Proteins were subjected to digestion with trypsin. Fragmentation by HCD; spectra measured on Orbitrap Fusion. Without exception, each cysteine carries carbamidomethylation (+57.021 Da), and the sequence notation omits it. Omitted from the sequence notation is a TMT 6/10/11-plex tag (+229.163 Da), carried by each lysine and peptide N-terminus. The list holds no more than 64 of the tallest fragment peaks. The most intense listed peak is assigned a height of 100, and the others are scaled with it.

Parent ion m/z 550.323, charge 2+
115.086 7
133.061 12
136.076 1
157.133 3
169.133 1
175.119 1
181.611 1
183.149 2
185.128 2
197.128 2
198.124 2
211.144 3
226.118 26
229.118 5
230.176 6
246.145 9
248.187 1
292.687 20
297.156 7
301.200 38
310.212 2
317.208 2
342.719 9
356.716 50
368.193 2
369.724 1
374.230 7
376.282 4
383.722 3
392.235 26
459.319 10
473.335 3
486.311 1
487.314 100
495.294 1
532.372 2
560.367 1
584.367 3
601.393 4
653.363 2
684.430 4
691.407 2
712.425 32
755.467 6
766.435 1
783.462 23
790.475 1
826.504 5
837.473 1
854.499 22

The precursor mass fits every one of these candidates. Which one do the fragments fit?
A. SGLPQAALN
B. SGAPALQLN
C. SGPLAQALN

A. Counting the matched b and y ions gives 9 for A, 5 for B and 7 for C.

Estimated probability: 99%
Interpreted peaks: y1 133.061, y2 246.145, b1 317.208, b2 374.230, b3 487.314, b4 584.367, b5 712.425, b6 783.462, b7 854.499, y2-NH3 229.118, b6-NH3 766.435, b7-NH3 837.473, a3 459.319, a5 684.430, a6 755.467, a7 826.504, int AL-CO 157.133, int LP-CO 183.149, int AL 185.128, int PQ-CO 198.124, int LP 211.144, int PQ 226.118, int PQA 297.156, int PQAA 368.193